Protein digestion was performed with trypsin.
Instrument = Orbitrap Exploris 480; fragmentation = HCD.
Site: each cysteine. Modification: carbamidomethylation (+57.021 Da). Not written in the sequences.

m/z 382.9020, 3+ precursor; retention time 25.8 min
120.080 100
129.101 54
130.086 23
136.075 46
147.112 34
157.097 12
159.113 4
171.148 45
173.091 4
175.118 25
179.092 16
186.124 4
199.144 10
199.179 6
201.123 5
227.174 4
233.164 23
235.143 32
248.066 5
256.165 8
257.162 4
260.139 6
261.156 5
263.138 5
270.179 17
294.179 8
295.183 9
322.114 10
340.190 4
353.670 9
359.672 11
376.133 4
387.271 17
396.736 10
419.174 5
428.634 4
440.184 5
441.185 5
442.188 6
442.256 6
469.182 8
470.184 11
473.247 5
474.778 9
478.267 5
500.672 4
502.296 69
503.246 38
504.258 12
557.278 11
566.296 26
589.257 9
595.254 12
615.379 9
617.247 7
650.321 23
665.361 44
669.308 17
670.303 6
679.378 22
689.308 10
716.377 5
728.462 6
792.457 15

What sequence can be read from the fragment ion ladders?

Precursor: m/z 382.9020; charge: 3+; neutral mass: 1145.684 Da.

From the C-terminus, the y series, with water plus one proton (19.018) as its origin:
y1 147.112: +128.094 = K
y 566.296: +419.184 = residues left unassigned
y 679.378: +113.082 = L/I
y 792.457: +113.079 = L/I
From the last y ion up to MH+: 354.23 = residues left unassigned

The b series is read from the N-terminus and starts from a proton (1.007):
b2 199.144: +198.137 = tentatively V + V
b3 256.165: +57.021 = G

b 256.165 plus y 792.457 differs from the neutral mass plus two protons by 99.08 = V

Reading, N- to C-terminus: [198.137]GVLL[419.184]K (unresolved stretches are given as masses). Leu and Ile weigh the same, so both are written L.

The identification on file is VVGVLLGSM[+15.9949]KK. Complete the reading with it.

Gap 198.137 -> VV (198.137)
Gap 419.184 -> GSM[+15.9949]K (419.184)
Peptide mass: 1145.684 Da (calculated).

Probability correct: 99%
Fragment annotation: y1-H2O = 129.101, y1-NH3 = 130.086, y1 = 147.112, a2 = 171.148, b2 = 199.144, b3 = 256.165, internal-GVL = 270.179, y6 2+ = 340.190, y7 2+ = 396.736, y9 2+ = 474.778, y5-CH4SO = 502.296, y5 = 566.296, y6-CH4SO = 615.379, y6 = 679.378, y7-CH4SO = 728.462, y7 = 792.457